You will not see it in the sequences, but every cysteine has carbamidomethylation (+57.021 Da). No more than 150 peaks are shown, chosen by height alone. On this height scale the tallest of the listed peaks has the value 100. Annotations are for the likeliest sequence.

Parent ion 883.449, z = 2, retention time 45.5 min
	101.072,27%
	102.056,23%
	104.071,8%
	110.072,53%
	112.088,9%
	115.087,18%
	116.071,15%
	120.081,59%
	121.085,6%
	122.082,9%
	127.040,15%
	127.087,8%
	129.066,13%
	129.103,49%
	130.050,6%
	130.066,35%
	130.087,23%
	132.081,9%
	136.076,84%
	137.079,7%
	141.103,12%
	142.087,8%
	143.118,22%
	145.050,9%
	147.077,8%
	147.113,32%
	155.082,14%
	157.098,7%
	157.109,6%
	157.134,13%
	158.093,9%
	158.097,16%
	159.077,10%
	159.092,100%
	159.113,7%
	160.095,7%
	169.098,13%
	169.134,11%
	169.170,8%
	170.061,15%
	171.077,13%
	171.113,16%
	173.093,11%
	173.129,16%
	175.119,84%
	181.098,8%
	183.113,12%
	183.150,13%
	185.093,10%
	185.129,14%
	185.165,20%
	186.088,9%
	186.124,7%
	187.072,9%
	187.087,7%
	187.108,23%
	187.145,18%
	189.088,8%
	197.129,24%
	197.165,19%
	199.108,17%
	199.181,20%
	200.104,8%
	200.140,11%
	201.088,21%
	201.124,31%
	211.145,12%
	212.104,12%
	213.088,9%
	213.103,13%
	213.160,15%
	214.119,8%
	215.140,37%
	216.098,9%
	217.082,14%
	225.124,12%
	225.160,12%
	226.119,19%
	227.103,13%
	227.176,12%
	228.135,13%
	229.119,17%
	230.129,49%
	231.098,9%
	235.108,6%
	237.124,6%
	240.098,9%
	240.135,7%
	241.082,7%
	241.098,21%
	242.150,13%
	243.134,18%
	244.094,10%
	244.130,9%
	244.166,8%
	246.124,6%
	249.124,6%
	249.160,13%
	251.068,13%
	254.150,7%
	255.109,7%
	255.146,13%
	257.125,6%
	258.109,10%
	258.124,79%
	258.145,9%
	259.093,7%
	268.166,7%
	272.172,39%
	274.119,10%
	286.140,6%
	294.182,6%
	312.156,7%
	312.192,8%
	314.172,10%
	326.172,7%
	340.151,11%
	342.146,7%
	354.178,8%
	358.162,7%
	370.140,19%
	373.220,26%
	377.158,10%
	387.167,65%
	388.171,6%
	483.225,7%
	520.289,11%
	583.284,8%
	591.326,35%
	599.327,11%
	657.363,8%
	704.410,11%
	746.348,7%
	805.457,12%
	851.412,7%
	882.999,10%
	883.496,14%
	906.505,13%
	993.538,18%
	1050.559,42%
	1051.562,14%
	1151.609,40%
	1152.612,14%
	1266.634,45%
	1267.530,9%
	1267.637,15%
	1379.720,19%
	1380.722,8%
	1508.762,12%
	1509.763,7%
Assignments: 102.056: E immonium | 112.088: R-NH3 immonium | 120.081: F immonium | 121.085: F immonium M+1 | 157.109: y1-H2O | 158.093: y1-NH3 | 159.092: W immonium | 160.095: W immonium M+1 | 175.119: y1 | 230.129: a2 | 255.146: y2-NH3 | 258.124: b2 | 272.172: y2 | 314.172: internal AEL | 340.151: internal ELD-H2O | 358.162: internal ELD | 373.220: y3 | 387.167: b3 | 388.171: b3 M+1 | 520.289: y4 | 591.326: y5 | 704.410: y6 | 805.457: y7 | 906.505: y8 | 993.538: y9 | 1050.559: y10 | 1051.562: y10 M+1 | 1151.609: y11 | 1152.612: y11 M+1 | 1266.634: y12 | 1267.637: y12 M+1 | 1379.720: y13 | 1380.722: y13 M+1 | 1508.762: y14 | 1509.763: y14 M+1
Peptide: WAELDTGSTTIAFTPR
Assignment confidence: almost certain
Mods: none | Calculated monoisotopic mass: 1764.8683 Da | Bonds covered: 14 of 15

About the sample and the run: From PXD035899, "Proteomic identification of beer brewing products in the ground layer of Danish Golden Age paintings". Sample conditions: material: painting ground layer (canvas). The protease used was trypsin. The instrument was Q Exactive HF, and the fragmentation method was HCD.